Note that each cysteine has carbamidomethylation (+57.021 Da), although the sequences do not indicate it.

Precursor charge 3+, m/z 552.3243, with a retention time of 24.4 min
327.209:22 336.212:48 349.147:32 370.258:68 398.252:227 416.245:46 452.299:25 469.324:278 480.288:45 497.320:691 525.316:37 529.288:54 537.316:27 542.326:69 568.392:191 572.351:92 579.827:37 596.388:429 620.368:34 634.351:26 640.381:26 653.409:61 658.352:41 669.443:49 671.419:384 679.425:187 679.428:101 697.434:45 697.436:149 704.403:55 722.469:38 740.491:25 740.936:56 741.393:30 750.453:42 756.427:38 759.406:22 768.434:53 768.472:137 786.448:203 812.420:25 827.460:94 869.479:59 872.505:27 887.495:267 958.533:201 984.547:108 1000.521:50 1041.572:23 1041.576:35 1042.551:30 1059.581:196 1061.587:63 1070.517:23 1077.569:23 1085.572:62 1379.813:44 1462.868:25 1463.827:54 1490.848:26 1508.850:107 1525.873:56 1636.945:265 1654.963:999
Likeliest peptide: RLGAVVTATDVRPATK (very strong)
Mods: none
Chemical formula: C71H127N23O22
Theoretical neutral mass: 1653.9526 Da
Error: -0.9 ppm
Share of listed intensity explained: 77%
Protein's organism: Caulobacter vibrioides
Measured neutral mass: 1653.951 Da
Annotated peaks:
336.212 → y(6)^2
370.258 → a(4)
398.252 → b(4)
469.324 → a(5)
480.288 → b(5)-NH3
497.320 → b(5)
568.392 → a(6)
572.351 → y(5)
579.827 → y(11)^2
596.388 → b(6)
620.368 → b(12)^2
653.409 → y(6)-H2O
669.443 → a(7)
671.419 → y(6)
679.425 → b(7)-H2O
697.436 → b(7)
704.403 → b(14)^2
768.434 → y(7)-H2O
768.472 → b(8)
786.448 → y(7)
869.479 → y(8)-H2O
887.495 → y(8)
958.533 → y(9)
984.547 → b(10)
1041.572 → y(10)-H2O
1042.551 → y(10)-NH3
1059.581 → y(10)
1490.848 → b(15)-H2O
1508.850 → b(15)
1654.963 → precursor

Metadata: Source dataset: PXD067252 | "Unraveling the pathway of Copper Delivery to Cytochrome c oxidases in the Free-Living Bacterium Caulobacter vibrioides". Taxon: Caulobacter vibrioides NA1000. Recorded for this sample: strain: NA1000; material: whole cells. Protease used: trypsin. Acquisition was done on timsTOF Pro.